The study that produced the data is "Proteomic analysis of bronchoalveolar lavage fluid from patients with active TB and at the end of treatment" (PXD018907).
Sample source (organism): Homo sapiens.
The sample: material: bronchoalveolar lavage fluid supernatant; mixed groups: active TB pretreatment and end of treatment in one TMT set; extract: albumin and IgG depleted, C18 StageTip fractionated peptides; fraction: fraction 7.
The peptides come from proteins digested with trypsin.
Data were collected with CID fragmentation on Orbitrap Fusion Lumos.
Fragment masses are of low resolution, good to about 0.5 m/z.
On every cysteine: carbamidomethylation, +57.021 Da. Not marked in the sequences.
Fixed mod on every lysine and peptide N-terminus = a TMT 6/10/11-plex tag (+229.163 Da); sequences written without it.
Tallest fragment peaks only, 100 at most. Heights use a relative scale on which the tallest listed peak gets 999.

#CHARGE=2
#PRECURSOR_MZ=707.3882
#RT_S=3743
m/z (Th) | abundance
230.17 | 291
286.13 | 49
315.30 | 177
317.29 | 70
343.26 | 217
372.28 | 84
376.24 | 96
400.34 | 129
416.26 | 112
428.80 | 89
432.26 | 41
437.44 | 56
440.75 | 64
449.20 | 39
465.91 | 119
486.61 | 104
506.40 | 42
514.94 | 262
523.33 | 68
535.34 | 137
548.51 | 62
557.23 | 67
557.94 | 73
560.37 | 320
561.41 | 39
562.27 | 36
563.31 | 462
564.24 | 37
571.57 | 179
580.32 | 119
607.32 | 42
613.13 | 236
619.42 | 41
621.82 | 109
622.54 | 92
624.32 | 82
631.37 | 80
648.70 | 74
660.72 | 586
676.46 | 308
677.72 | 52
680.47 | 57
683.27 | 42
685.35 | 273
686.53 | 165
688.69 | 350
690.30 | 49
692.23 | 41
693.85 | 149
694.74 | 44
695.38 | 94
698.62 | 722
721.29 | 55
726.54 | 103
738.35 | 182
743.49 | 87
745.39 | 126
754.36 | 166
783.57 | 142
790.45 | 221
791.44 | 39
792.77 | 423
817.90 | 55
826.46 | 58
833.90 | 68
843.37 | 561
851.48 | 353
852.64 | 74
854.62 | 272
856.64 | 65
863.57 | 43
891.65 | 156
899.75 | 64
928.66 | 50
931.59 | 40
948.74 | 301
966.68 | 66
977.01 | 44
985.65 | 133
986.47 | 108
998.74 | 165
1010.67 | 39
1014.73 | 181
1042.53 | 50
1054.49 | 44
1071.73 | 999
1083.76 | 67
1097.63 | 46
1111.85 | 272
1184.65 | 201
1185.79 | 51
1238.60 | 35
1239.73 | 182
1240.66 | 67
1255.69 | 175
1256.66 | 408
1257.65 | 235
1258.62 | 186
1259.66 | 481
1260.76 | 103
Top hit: IGYLNTGYQR (almost certain, 99%)
Modified residues: only the fixed ones
Molecular formula: C61[13C]4H101N16[15N]O18
Intensity explained: 36%
Bonds covered: 8 of 9
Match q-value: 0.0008
Source protein: Alpha-2-macroglobulin (A2M, P01023)
Taxon: Homo sapiens
Cleavage: one end was not made by the enzyme
Residues whose order the peaks leave open: Y8-Q9
Assignments:
  523.33 y4
  624.32 y5 +T
  738.35 y6 +N
  851.48 y7 +L
  1014.73 y8 +Y
  1071.73 y9 +G
  343.26 b1 +I
  400.34 b2 +G
  563.31 b3 +Y
  676.46 b4 +L
  790.45 b5 +N
  891.65 b6 +T
  948.74 b7 +G
  1239.73 b9 +YQ
  286.13 y2-NH3
  449.20 y3-NH3
  506.40 y4-NH3
  607.32 y5-NH3
  721.29 y6-NH3
  1054.49 y9-NH3
  931.59 b7-NH3
  315.30 a1
  372.28 a2
  535.34 a3
  863.57 a6
  698.62 parent-H2O^2
  564.24 b3 iso1
  791.44 b5 iso1
  852.64 y7 iso1
  1240.66 b9 iso1